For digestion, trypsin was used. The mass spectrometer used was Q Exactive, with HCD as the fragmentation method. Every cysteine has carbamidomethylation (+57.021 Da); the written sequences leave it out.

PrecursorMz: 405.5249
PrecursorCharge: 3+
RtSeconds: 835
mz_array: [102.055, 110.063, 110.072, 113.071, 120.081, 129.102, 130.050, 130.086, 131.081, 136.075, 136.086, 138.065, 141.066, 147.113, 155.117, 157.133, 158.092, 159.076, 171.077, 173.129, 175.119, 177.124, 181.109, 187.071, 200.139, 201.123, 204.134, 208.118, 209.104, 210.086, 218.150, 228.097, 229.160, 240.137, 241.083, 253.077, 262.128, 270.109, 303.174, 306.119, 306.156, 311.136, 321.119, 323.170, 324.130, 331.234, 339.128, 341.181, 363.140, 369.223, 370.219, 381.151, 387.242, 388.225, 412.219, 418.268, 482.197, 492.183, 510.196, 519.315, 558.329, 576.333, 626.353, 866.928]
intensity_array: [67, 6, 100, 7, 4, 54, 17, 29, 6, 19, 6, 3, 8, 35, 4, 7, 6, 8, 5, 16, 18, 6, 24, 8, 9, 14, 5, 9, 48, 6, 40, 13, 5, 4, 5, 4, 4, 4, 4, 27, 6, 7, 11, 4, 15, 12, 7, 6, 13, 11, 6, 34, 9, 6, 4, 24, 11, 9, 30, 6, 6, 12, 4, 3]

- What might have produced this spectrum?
  1. HADGEEGTSLAK | confident

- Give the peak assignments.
  immonium E (102.055), immonium H (110.072), y1-H2O (129.102), y1-NH3 (130.086), internal-GT-CO (131.081), internal-GT-H2O (141.066), y1 (147.113), internal-GT (159.076), a2 (181.109), internal-AD (187.071), y2-H2O (200.139), y2-NH3 (201.123), b2 (209.104), y2 (218.150), b3-H2O (306.119), b3 (324.130), y3 (331.234), b4-H2O (363.140), b4 (381.151), y4 (418.268), a5 (482.197), b5-H2O (492.183), b5 (510.196), y5 (519.315), y6-H2O (558.329), y6 (576.333)

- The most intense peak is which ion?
  The peak at m/z 110.072 comes from immonium H, that is, the immonium ion of histidine.

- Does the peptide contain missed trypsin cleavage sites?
  None were missed.